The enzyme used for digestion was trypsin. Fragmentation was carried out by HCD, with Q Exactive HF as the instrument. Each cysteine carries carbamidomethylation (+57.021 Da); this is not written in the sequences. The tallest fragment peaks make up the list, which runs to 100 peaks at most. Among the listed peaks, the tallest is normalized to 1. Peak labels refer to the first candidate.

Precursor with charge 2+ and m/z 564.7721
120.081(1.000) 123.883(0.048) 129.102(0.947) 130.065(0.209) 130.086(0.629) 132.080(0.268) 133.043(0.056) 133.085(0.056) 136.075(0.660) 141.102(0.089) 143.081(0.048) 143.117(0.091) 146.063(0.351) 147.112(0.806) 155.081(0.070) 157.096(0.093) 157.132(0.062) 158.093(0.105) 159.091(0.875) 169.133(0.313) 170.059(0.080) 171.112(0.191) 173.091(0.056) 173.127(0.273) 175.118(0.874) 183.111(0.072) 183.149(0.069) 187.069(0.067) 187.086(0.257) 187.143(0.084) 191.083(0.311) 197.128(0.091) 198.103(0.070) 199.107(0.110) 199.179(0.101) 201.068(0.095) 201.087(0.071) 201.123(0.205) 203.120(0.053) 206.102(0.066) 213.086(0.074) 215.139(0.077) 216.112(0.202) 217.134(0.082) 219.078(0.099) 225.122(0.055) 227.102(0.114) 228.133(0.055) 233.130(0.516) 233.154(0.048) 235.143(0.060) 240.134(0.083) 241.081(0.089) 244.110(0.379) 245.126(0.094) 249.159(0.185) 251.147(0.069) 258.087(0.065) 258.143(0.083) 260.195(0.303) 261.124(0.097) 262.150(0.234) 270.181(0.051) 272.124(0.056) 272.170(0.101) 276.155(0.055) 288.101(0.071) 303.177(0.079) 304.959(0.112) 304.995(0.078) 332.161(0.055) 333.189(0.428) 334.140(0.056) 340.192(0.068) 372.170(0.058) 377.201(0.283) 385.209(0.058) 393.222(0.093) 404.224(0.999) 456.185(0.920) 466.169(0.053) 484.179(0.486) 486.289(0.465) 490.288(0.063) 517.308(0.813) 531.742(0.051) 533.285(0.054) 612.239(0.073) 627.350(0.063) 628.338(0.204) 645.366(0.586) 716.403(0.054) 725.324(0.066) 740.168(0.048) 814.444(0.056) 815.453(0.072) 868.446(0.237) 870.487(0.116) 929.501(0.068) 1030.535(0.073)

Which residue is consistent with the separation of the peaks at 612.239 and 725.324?
The distance between the peaks is 113.085, which fits the residue mass of leucine or isoleucine (L/I), 113.084.

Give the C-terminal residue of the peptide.
R = arginine.

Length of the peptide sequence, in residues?
Its length is 10 residues.

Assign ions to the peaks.
175.12 → y1 +R
262.15 → y2 +S
333.19 → y3 +A
404.22 → y4 +A
517.31 → y5 +L
645.37 → y6 +Q
241.08 → b2 +[-17.0265]-QE
484.18 → b4 +GW
612.24 → b5 +Q
725.32 → b6 +L
158.09 → y1-NH3
245.13 → y2-NH3
627.35 → y6-H2O
628.34 → y6-NH3
466.17 → b4-H2O
213.09 → a2
456.19 → a4
159.09 → imm. W

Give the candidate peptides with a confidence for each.
[-17.0265]-QEGWQLAASR
Assignment confidence: 99%